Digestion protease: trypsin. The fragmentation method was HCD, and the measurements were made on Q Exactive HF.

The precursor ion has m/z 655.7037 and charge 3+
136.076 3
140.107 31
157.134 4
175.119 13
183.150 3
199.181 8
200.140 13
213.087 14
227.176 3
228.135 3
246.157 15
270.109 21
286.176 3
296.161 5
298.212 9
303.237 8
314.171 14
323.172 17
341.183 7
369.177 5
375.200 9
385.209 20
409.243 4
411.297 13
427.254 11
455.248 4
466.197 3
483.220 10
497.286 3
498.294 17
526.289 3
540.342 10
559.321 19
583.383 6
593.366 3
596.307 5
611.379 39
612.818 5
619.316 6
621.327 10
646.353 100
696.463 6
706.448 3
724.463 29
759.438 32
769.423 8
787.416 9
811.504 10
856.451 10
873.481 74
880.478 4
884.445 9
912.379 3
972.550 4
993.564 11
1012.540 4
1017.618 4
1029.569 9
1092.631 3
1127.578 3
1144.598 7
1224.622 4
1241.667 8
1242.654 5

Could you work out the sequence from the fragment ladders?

With m/z 655.7037 and charge 3+, the precursor has a neutral mass of 1964.089 Da.

Series: y; read from: C-terminus; start: water plus a proton (19.018):
y1 175.119: +156.101 = R
y2 246.157: +71.038 = A
y3 375.200: +129.043 = E
y ion 559.321: +184.121 = tentatively A + L/I, order unknown
y ion 646.353: +87.032 = S
y ion 759.438: +113.085 = L/I
y ion 873.481: +114.043 = N
y ion 972.550: +99.069 = V
y ion 1029.569: +57.019 = G
y ion 1144.598: +115.029 = D
Beyond the last y ion, up to the whole peptide (MH+): 820.50 = a stretch of undetermined residues

The b ladder begins at 1.007 (a proton) and is read from the N-terminus:
b2 227.176: +226.169 = possibly L/I + L/I
b ion 411.297: +184.121 = tentatively A + L/I, order unknown
b ion 540.342: +129.045 = E
b ion 611.379: +71.037 = A
b ion 724.463: +113.084 = L/I
b ion 993.564: +269.101 = a stretch of undetermined residues
b ion 1092.631: +99.067 = V

Between the cleavages of b 724.463 and y 1144.598, by the precursor mass: 97.04 = P

What the steps support is (226.169 Da)(184.121 Da)EALPDGVNLS(184.121 Da)EAR; they leave the rest open. Any L could be I.

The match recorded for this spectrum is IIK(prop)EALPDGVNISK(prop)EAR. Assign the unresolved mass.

226.169 = II (calculated 226.168)
184.121 = K(prop) (calculated 184.121)
184.121 = K(prop) (calculated 184.121)
Calculated mass 1964.094 Da; observed 1964.089 Da.

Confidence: fairly confident
Fragment annotation:
  175.119 y1
  199.181 a2
  200.140 int. NI-CO
  213.087 int. PD
  227.176 b2
  228.135 int. NI
  246.157 y2
  270.109 int. PDG
  286.176 int. K(prop)E-CO
  296.161 int. K(prop)E-H2O
  298.212 int. IK(prop)
  314.171 int. K(prop)E
  369.177 int. PDGV
  375.200 y3
  385.209 int. K(prop)EA
  409.243 int. IK(prop)E-H2O
  411.297 b3
  427.254 int. IK(prop)E
  483.220 int. PDGVN
  497.286 b9(2+)
  498.294 int. IK(prop)EA
  540.342 b4
  559.321 y4
  583.383 a5
  593.366 b5-H2O
  596.307 int. PDGVNI
  611.379 b5
  612.818 y11-NH3(2+)
  621.327 y11(2+)
  646.353 y5
  696.463 a6
  706.448 b6-H2O
  724.463 b6
  759.438 y6
  856.451 y7-NH3
  873.481 y7
  972.550 y8
  993.564 b9
  1012.540 y9-NH3
  1029.569 y9
  1092.631 b10
  1127.578 y10-NH3
  1144.598 y10
  1224.622 y11-NH3